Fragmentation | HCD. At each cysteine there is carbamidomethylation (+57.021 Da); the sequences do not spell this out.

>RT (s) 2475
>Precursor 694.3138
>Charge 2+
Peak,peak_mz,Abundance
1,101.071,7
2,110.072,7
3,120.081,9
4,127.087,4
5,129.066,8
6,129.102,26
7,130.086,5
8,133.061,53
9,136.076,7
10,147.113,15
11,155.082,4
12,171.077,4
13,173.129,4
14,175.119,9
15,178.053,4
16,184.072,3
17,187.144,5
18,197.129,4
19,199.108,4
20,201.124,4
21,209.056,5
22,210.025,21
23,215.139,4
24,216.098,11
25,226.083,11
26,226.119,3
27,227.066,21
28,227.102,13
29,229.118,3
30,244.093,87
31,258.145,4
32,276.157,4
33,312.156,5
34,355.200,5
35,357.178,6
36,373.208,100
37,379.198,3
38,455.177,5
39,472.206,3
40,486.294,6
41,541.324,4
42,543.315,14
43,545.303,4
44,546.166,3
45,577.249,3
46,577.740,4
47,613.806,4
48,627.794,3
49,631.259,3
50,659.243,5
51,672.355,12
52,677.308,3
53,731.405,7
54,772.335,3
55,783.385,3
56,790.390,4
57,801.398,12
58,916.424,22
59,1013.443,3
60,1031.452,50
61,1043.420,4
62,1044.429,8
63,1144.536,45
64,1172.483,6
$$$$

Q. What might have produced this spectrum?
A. DQLDDEEGLPEK
Match probability: 0.99

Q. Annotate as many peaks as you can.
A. immonium Q (101.071), y_1-H2O (129.102), y_1-NH3 (130.086), y_1 (147.113), int. PE-CO (199.108), int. LD-CO (201.124), a_2 (216.098), b_2-H2O (226.083), b_2-NH3 (227.066), int. PE (227.102), int. LD (229.118), b_2 (244.093), y_2-H2O (258.145), y_2 (276.157), y_3-H2O (355.200), b_3 (357.178), y_3 (373.208), b_4-NH3 (455.177), b_4 (472.206), y_4 (486.294), y_5 (543.315), y_11-H2O++ (627.794), y_6 (672.355), y_7-H2O (783.385), y_7 (801.398), y_8 (916.424), y_9-H2O (1013.443), y_9 (1031.452), y_10 (1144.536)

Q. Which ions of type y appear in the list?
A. y1, y2, y3, y4, y5, y6, y7, y8, y9 and y10.

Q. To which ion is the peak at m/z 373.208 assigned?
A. The signal at m/z 373.208 corresponds to y_3, namely the last 3 residues (PEK), charge 1+.

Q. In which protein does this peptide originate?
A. Non-POU domain-containing octamer-binding protein (NONO, Q15233), residues 228 to 239.

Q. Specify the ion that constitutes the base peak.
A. m/z 373.208 is y_3: the last 3 residues (PEK), charge 1+.